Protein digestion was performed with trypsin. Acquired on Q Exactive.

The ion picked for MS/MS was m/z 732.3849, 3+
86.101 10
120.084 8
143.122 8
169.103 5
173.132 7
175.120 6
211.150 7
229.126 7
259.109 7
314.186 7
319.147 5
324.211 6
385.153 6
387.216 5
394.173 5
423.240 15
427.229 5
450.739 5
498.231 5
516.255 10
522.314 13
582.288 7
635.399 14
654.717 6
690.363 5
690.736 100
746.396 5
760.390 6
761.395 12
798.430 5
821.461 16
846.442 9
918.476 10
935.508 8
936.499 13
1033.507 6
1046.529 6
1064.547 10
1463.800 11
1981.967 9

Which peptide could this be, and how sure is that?
TPIYEGVSANVENGELVFTR - near certain

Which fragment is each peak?
immonium F 120.084; y1 175.120; y3 423.240; y4 522.314; y5 635.399; b7 760.390; y7 821.461; b9 918.476; y8 935.508; y9-H2O 1046.529; y9 1064.547

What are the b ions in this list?
b7 and b9.

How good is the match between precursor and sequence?
Calculated m/z 732.3708 implies an error of +19.2 ppm.